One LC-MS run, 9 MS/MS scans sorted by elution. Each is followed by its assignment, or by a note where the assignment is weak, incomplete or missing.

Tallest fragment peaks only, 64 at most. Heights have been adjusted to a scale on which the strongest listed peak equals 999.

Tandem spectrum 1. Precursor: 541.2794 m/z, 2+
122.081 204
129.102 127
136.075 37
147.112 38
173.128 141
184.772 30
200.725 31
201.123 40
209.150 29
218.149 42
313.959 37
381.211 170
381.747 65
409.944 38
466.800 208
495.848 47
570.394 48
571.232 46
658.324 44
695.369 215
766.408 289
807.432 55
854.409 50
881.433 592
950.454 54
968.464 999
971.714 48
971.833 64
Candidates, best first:
  ISDASNIYAK - 0.99
Theoretical neutral mass: 1080.5451 Da
Bonds covered: 7 of 9
Protein's organism: Spironucleus salmonicida
Order not fixed by the main ion series: S5-I7
What each peak is: y1-H2O at 129.102, immonium Y at 136.075, y1 at 147.112, a2 at 173.128, b2 at 201.123, y2 at 218.149, y3 at 381.211, b6-NH3 at 571.232, y6 at 695.369, y7 at 766.408, y8 at 881.433, y9-H2O at 950.454, y9 at 968.464

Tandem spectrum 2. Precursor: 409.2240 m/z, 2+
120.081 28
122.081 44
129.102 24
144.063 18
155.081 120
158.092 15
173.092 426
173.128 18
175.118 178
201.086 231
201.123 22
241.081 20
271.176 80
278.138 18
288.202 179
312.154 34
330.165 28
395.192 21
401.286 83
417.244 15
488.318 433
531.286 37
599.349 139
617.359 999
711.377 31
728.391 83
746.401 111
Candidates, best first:
  AEESILR - 0.99
Theoretical neutral mass: 816.4341 Da
Bonds covered: 6 of 6
Protein's organism: Spironucleus salmonicida
Order not fixed by the main ion series: none
What each peak is: y1-NH3 at 158.092, a2 at 173.092, int. SI-CO at 173.128, y1 at 175.118, b2 at 201.086, int. SI at 201.123, y2-NH3 at 271.176, y2 at 288.202, int. ESI-H2O at 312.154, int. ESI at 330.165, y3 at 401.286, y4 at 488.318, y5-H2O at 599.349, y5 at 617.359, y6-H2O at 728.391, y6 at 746.401

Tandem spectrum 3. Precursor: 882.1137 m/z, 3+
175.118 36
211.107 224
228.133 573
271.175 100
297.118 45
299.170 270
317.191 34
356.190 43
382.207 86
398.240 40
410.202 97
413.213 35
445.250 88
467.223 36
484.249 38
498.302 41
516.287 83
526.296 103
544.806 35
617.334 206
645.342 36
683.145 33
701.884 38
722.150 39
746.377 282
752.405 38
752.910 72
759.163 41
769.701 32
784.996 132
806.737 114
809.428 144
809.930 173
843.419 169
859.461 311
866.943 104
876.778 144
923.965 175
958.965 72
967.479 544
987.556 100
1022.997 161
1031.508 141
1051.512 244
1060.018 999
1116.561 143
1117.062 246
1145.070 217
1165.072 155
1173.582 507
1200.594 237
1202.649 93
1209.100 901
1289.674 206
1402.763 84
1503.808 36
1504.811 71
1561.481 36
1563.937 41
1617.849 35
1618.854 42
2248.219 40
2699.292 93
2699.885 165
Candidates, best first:
  VQAGGLGQSNDNTLSNTKLETAQAAR - 0.99
Theoretical neutral mass: 2643.3212 Da
Bonds covered: 23 of 25
Protein's organism: Spironucleus salmonicida
Order not fixed by the main ion series: V1-Q2
What each peak is: y1 at 175.118, b2-NH3 at 211.107, b2 at 228.133, a3 at 271.175, b3 at 299.170, y3 at 317.191, b4 at 356.190, b5 at 413.213, y4 at 445.250, a6 at 498.302, y5 at 516.287, b6 at 526.296, y10^2 at 544.806, y6 at 617.334, y12^2 at 645.342, y13^2 at 701.884, y7 at 746.377, y14^2 at 752.405, y15^2 at 809.428, y15^2+i at 809.930, y8 at 859.461, y16^2 at 866.943, y17^2 at 923.965, y18-NH3^2 at 958.965, y18^2 at 967.479, y9 at 987.556, y19-NH3^2 at 1022.997, y19^2 at 1031.508, y20-NH3^2 at 1051.512, y20^2 at 1060.018, y21^2 at 1116.561, y21^2+i at 1117.062, y22^2 at 1145.070, y23-NH3^2 at 1165.072, y23^2 at 1173.582, y24-NH3^2 at 1200.594, y11 at 1202.649, y24^2 at 1209.100, y12 at 1289.674, y13 at 1402.763, y14 at 1503.808, y15 at 1617.849, y15+i at 1618.854

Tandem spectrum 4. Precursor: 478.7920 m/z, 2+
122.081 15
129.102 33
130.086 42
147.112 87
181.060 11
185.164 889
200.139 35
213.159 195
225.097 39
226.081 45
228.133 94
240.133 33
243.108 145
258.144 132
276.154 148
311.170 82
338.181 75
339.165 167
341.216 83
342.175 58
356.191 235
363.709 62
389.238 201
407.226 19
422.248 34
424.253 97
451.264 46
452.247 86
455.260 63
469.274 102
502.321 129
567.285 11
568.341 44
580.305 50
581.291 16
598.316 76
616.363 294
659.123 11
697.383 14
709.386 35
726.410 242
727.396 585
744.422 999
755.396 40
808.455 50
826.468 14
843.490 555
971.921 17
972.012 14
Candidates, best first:
  IVQNLLEK - 0.99
Theoretical neutral mass: 955.5702 Da
Bonds covered: 7 of 7
Protein's organism: Spironucleus salmonicida
Order not fixed by the main ion series: none
What each peak is: y1-H2O at 129.102, y1-NH3 at 130.086, y1 at 147.112, a2 at 185.164, int. VQ-CO at 200.139, b2 at 213.159, int. VQ at 228.133, int. QN at 243.108, y2-H2O at 258.144, y2 at 276.154, b3 at 341.216, int. VQN at 342.175, int. QNL at 356.191, y6-H2O^2 at 363.709, y3 at 389.238, y7^2 at 422.248, b4 at 455.260, int. QNLL at 469.274, y4 at 502.321, b5 at 568.341, y5 at 616.363, y6-H2O at 726.410, y6-NH3 at 727.396, y6 at 744.422, y7-NH3 at 826.468, y7 at 843.490

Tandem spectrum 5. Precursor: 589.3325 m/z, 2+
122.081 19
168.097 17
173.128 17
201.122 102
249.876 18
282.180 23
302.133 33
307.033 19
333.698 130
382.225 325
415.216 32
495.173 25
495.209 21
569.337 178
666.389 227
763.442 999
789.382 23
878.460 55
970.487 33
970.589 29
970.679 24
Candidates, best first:
  LSVDPPPSLPR - 0.99
Theoretical neutral mass: 1176.6503 Da
Bonds covered: 5 of 10
Protein's organism: Spironucleus salmonicida
Order not fixed by the main ion series: L1-S2, P7-R11
What each peak is: a2 at 173.128, b2 at 201.122, b3-H2O at 282.180, int. SVD at 302.133, y6^2 at 333.698, y7^2 at 382.225, b4 at 415.216, y5 at 569.337, y6 at 666.389, y7 at 763.442, y8 at 878.460

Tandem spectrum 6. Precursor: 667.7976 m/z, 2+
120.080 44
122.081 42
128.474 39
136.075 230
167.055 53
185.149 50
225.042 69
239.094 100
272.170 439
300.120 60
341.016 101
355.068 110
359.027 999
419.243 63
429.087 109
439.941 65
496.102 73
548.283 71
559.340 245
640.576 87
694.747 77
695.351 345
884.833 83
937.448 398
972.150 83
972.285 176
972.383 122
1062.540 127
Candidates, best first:
  YSM(ox)NQFELMR - 0.90
Theoretical neutral mass: 1333.5795 Da
Bonds covered: 4 of 9
Order not fixed by the main ion series: Y1-M3, N4-Q5, L8-R10
What each peak is: immonium F at 120.080, immonium Y at 136.075, y3 at 419.243, y4 at 548.283, y5 at 695.351, y7 at 937.448

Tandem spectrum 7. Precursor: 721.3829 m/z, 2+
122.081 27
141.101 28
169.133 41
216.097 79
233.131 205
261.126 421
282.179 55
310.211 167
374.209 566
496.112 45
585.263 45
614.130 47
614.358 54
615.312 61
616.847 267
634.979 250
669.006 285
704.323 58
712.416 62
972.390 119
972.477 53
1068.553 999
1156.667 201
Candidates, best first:
  M(ox)LIPSTTYATISK - 0.60
What each peak is: a2 at 233.131, b2 at 261.126, b3-CH4SO at 310.211, b3 at 374.209, y10 at 1068.553

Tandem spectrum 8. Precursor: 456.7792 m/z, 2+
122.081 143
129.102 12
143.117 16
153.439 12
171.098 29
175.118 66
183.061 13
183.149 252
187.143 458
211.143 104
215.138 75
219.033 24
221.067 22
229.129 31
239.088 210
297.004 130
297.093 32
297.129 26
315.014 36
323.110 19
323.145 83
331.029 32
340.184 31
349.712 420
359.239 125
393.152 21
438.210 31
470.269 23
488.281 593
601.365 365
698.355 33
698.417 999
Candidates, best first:
  TLPIELAR - 0.99
Theoretical neutral mass: 911.5440 Da
Bonds covered: 5 of 7
Order not fixed by the main ion series: T1-L2, L6-A7
What each peak is: y1 at 175.118, int. LP-CO at 183.149, a2 at 187.143, int. LP at 211.143, b2 at 215.138, y2-NH3 at 229.129, int. PIE at 340.184, y6^2 at 349.712, y3 at 359.239, y4-H2O at 470.269, y4 at 488.281, y5 at 601.365, y6 at 698.417

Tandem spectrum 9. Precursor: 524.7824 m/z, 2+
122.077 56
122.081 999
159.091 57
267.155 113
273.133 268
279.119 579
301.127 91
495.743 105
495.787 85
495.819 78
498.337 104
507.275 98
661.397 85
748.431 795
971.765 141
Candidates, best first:
  NWSYLLPR - 0.90
Theoretical neutral mass: 1047.5502 Da
Bonds covered: 3 of 7
Protein's organism: Spironucleus salmonicida
Order not fixed by the main ion series: N1-W2, L5-R8
What each peak is: immonium W at 159.091, a2 at 273.133, b2 at 301.127, y4 at 498.337, y5 at 661.397, y6 at 748.431

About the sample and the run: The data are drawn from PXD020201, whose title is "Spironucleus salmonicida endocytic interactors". Sample from Spironucleus salmonicida. The study looks at the endocytic system of Giardia lamblia and related metamonads, including clathrin heavy chain (CHC) and light chain across lineages. For Spironucleus salmonicida, HA-tagged CHC interactors were identified by native (non-cross-linked) co-immunoprecipitation, with co-IPs from non-transgenic wild-type parasites as controls. Experimental condition: extract: native anti-HA co-immunoprecipitation eluate. Digest: trypsin. Mass spectrometer: Orbitrap Fusion Lumos.